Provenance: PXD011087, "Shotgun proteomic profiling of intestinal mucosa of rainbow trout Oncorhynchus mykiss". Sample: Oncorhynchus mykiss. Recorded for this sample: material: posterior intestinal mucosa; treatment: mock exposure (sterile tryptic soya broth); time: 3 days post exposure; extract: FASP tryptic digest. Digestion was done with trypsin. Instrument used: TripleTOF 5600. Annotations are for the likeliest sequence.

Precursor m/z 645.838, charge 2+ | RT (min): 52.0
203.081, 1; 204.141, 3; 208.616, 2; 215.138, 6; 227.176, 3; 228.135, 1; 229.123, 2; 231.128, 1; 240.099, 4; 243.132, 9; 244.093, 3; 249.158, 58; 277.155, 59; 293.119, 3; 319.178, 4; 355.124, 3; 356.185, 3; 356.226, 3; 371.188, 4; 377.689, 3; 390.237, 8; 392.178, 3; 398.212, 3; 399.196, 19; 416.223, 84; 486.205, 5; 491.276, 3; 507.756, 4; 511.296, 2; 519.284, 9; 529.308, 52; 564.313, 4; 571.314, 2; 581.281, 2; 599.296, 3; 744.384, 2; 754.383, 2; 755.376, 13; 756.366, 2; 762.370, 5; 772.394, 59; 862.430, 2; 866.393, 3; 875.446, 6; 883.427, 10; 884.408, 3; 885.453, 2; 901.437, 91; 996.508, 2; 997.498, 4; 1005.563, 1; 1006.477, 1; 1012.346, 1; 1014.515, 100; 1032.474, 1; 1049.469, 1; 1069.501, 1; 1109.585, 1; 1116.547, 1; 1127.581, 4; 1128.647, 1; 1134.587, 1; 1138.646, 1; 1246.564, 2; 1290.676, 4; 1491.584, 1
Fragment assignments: {"y(3)": 319.178, "y(4)": 416.223, "y(5)": 529.308, "y(7)": 772.394, "y(8)": 901.437, "y(9)": 1014.515, "y(9)++": 507.756, "y(10)++": 564.313, "b(2)": 277.155, "b(3)": 390.237, "b(4)": 519.284, "b(6)": 762.370, "b(7)": 875.446, "b(10)": 1116.547, "y(4)-H2O": 398.212, "y(4)-NH3": 399.196, "y(5)-H2O": 511.296, "y(7)-H2O": 754.383, "y(7)-NH3": 755.376, "y(7)-H2O++": 377.689, "y(8)-H2O": 883.427, "y(8)-NH3": 884.408, "y(9)-H2O": 996.508, "y(9)-NH3": 997.498, "y(10)-H2O": 1109.585, "a(2)": 249.158, "internal LE-CO": 215.138, "internal LL": 227.176, "internal LE": 243.132, "internal QD": 244.093}
Peptide call: YLLEQDIPGSR (prob. 0.99)
Mods: none
Molecular formula: C57H91N15O19
Cleavages seen: 8 of 10
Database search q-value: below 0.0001
Source protein: EH domain containing 2 (ehd2b, A0A8C7TE60)
Residues: 75-85
Neutral mass: 1289.661 Da